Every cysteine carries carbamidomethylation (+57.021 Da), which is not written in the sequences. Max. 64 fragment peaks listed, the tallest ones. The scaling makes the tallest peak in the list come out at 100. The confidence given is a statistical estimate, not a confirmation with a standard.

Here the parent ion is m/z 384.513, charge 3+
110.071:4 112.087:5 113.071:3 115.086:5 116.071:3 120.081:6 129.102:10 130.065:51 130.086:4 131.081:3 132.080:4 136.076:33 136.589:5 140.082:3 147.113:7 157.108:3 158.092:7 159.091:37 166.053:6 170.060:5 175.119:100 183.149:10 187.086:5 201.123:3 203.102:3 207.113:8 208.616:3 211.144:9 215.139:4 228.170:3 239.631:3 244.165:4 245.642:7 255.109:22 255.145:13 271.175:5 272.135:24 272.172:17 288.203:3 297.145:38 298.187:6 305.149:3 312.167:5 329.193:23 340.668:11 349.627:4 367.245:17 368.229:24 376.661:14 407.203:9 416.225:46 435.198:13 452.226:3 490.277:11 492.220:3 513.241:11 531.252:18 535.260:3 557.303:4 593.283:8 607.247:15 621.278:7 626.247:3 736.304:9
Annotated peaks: 175.119 [y1+]; 272.172 [y2+]; 136.589 [y2++]; 329.193 [y3+]; 416.225 [y4+]; 208.616 [y4++]; 531.252 [y5+]; 272.135 [b2+]; 435.198 [b3+]; 621.278 [b4+]; 736.304 [b5+]; 157.108 [y1-H2O+]; 158.092 [y1-NH3+]; 255.145 [y2-NH3+]; 312.167 [y3-NH3+]; 513.241 [y5-H2O+]; 255.109 [b2-NH3+]; 407.203 [a3+]; 593.283 [a4+]; 112.087 [immonium R-NH3]; 136.076 [immonium Y]; 159.091 [immonium W]
Ranking:
  DRYWDSGPR: near certain
Calculated mass: 1150.5156 Da; Bond coverage: 7 of 8; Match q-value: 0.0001; From protein: Retinal-specific phospholipid-transporting ATPase ABCA4 (ABCA4, F1MWM0); Position in protein: 586-594; Protein's organism: Bos taurus; Residues whose order the peaks leave open: D1-R2

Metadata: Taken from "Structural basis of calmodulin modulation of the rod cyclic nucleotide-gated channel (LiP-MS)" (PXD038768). The specimen is from Bos taurus. Sample details: material: rod outer segment membranes. The digestion used trypsin. Fragmentation was carried out by HCD, with Orbitrap Exploris 480 as the instrument.